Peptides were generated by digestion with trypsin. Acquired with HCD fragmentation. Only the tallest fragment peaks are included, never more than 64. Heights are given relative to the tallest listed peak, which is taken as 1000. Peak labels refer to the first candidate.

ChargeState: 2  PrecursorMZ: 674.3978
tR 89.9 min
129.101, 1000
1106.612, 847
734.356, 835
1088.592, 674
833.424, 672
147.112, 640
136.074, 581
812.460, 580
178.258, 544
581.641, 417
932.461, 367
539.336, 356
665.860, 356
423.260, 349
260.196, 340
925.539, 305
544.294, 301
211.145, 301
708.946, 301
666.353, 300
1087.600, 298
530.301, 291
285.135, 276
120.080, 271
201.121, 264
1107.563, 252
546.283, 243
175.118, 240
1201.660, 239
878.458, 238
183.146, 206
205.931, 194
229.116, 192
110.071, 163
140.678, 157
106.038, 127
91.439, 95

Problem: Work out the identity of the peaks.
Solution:
y1 +K	147.112
y2 +L	260.196
y3 +Y	423.260
y9	1106.612
b7	812.460
b8 +I	925.539
b9 +Y	1088.592
b10 +L	1201.660
y1-H2O	129.101
b5-NH3++	285.135
imm. Y	136.074

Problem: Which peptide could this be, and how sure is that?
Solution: KIDNDLIIYLK
Confidence in the match: near certain